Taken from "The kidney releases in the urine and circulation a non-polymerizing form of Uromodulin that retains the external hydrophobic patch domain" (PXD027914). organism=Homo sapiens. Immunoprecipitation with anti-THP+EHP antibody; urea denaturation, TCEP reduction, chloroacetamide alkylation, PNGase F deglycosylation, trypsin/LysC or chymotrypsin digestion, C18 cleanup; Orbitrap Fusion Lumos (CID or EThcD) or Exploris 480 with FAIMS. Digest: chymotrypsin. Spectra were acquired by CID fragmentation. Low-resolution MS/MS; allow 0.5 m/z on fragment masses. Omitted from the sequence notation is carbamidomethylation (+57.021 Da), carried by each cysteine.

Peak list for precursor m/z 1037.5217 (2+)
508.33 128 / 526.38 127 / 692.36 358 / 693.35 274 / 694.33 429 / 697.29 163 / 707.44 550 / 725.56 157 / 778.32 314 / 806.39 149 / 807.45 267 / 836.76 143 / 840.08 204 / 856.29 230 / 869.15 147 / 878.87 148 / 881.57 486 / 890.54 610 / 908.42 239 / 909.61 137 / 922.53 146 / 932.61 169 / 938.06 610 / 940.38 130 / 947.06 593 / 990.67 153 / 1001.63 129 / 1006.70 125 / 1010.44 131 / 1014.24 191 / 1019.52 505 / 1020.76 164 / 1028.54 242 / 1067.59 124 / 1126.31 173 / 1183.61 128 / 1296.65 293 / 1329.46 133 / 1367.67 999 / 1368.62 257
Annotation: {"b6": 697.29, "y6": 707.44, "y7": 778.32, "b16^2+": 840.08, "b17^2+": 890.54, "b9": 940.38, "b18^2+": 947.06, "y9": 1006.70, "precursor-H2O^2+": 1028.54, "b11": 1183.61, "b12": 1296.65, "b13": 1367.67, "b13 13C": 1368.62}
Proposed peptide: LN[+0.9840]HSEN[+0.9840]ATAKDIAPTLTLY
Confidence: fairly high, 90%
Mods: deamidation on N2 and deamidation on N6; Theoretical neutral mass: 2073.0266 Da; Mass error: +1.1 ppm; Share of listed intensity explained: 43%; Bonds covered: 9 of 18; Precursor neutral mass: 2073.029 Da; Residues the ladder does not order: L1-N6, A7-A9, P14-L16